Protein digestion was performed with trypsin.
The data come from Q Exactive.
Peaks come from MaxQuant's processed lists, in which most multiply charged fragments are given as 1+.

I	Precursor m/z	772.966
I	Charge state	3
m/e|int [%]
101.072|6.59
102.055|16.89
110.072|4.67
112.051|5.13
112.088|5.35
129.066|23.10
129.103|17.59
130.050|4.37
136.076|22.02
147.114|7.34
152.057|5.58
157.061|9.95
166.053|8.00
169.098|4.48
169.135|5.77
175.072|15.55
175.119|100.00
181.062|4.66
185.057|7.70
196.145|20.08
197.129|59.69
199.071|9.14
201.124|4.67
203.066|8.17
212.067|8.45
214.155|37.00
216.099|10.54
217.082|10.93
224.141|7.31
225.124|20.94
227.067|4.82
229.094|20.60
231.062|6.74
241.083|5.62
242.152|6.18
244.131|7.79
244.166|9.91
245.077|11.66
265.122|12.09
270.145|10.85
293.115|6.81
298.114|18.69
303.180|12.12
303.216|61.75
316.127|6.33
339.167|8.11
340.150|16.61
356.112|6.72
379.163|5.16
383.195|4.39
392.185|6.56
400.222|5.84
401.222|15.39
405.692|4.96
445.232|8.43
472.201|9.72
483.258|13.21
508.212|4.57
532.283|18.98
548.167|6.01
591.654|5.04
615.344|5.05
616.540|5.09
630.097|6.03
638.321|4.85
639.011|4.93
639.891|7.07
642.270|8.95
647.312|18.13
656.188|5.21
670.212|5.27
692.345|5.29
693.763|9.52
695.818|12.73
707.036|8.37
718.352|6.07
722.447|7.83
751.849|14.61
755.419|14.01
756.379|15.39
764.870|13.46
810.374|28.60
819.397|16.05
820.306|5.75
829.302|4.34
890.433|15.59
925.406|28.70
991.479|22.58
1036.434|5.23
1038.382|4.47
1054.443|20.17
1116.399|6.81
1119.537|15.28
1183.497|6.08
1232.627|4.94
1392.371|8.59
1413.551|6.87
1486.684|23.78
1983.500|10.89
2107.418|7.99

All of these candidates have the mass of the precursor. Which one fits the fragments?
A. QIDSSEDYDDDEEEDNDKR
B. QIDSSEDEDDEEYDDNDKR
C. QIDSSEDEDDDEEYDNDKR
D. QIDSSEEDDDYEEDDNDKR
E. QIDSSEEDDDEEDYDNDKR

Choose E, QIDSSEEDDDEEDYDNDKR.

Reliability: 0.99
Annotated peaks:
175.119 y1
303.216 y2
532.283 y4
647.312 y5
810.374 y6
405.692 y6^2+
925.406 y7
1054.443 y8
1183.497 y9
1413.551 y11
829.302 y13^2+
1038.382 y17^2+
242.152 b2
400.222 y3-H2O
401.222 y3-NH3
1036.434 y8-H2O
820.306 y13-H2O^2+
224.141 b2-H2O
225.124 b2-NH3
339.167 b3-H2O
340.150 b3-NH3
642.270 b6-H2O
1116.399 b10-H2O
101.072 a1
214.155 a2
102.055 imm. E
112.088 imm. R-NH3
136.076 imm. Y